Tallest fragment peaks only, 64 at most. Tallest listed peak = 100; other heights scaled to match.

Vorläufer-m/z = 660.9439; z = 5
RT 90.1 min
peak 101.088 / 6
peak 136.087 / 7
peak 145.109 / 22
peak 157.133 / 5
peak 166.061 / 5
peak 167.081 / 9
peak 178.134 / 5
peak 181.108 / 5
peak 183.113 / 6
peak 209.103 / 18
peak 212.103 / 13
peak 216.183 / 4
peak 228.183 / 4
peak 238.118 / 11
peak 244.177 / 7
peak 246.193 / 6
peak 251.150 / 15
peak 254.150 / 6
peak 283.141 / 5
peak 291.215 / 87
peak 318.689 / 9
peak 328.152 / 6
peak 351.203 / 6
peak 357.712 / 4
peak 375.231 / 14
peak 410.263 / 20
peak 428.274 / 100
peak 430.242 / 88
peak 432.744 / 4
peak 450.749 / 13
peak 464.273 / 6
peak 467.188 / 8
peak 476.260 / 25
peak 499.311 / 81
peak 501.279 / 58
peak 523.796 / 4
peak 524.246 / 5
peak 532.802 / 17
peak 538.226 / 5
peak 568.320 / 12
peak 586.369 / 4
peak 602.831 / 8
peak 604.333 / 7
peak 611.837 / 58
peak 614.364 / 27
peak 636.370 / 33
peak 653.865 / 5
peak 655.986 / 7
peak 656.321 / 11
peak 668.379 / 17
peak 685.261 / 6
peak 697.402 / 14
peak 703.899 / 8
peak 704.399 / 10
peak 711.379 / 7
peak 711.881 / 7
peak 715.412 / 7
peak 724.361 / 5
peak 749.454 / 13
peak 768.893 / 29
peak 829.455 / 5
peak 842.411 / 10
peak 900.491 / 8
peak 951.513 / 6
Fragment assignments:
145.109,whole tag
181.108,internal AH-CO
209.103,internal AH
212.103,internal PN
216.183,a1
244.177,b1
251.150,internal LH
283.141,internal PNA
291.215,y1
318.689,y4++
375.231,y5++
410.263,y2-H2O
428.274,y2
430.242,b3
432.744,y6++
467.188,internal HVDD
476.260,y7++
499.311,y3
501.279,b4
523.796,y8-H2O++
532.802,y8++
568.320,y9++
586.369,a5
602.831,y10-H2O++
604.333,b11++
611.837,y10++
614.364,b5
636.370,y4
653.865,b12++
668.379,y11++
697.402,b6-H2O
703.899,y12++
704.399,y12++ M+1
711.379,b13++
711.881,b13++ M+1
715.412,b6
749.454,y5
768.893,b14++
829.455,b7
842.411,b15++
900.491,b8
951.513,y7
Peptide: (+144.10)-VADALTNAVAHVDDM(+15.99)PNALSALSDLHAHK(+144.10) [secure, 99%]
Elemental formula: C136[13C]6H230N40[15N]2O46S; Monoisotopic mass: 3299.6812 Da; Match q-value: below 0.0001; Neutral mass: 3299.683 Da

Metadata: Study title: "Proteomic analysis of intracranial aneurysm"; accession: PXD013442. The sample is from Homo sapiens. Recorded for this sample: material: brain vessel tissue; groups in itraq mix: control and three intracranial aneurysm subgroups (pooled). The protease used was trypsin. Measured on LTQ Orbitrap (HCD).